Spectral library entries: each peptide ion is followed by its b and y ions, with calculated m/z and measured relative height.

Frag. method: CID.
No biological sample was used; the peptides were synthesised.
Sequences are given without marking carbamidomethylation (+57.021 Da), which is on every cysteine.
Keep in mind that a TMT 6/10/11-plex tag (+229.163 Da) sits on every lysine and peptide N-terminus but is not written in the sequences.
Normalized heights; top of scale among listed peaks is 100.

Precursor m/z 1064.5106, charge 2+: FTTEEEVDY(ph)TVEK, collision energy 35
376.276 : 42 (y1) | 377.239 : 17 (b1) | 478.286 : 13 (b2) | 505.318 : 26 (y2)
579.334 : 13 (b3) | 604.387 : 13 (y3) | 646.305 : 1 (y8^2+) | 705.434 : 20 (y4)
708.377 : 41 (b4) | 710.826 : 2 (y9^2+) | 775.347 : 19 (y10^2+) | 825.871 : 2 (y11^2+)
837.419 : 45 (b5) | 948.464 : 100 (y5) | 966.462 : 91 (b6) | 1065.530 : 7 (b7)
1162.559 : 50 (y7) | 1180.557 : 100 (b8) | 1291.602 : 11 (y8) | 1420.645 : 11 (y9)
1423.587 : 12 (b9) | 1524.634 : 6 (b10) | 1549.687 : 4 (y10) | 1623.703 : 8 (b11)
1650.735 : 17 (y11) | 1751.783 : 18 (y12) | 1752.745 : 34 (b12)

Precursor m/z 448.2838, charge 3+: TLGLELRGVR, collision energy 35
175.119 : 7 (y1) | 244.159 : 1 (y4^2+) | 300.701 : 100 (y5^2+) | 331.209 : 14 (y3)
501.323 : 16 (b3) | 506.821 : 11 (b7^2+) | 535.332 : 4 (b8^2+) | 584.866 : 13 (b9^2+)
614.407 : 13 (b4) | 743.450 : 41 (b5)

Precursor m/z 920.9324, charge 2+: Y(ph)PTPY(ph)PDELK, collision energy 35
376.276 : 29 (y1) | 473.200 : 100 (b1) | 489.360 : 17 (y2) | 570.253 : 3 (b2)
585.786 : 2 (y7^2+) | 618.402 : 60 (y3) | 636.310 : 1 (y8^2+) | 671.300 : 20 (b3)
684.836 : 1 (y9^2+) | 733.429 : 4 (y4) | 768.353 : 2 (b4) | 830.482 : 49 (y5)
1011.383 : 27 (b5) | 1073.512 : 13 (y6) | 1108.436 : 2 (b6) | 1170.565 : 42 (y7)
1223.462 : 36 (b7) | 1271.612 : 12 (y8) | 1352.505 : 21 (b8) | 1368.665 : 37 (y9)
1465.589 : 12 (b9)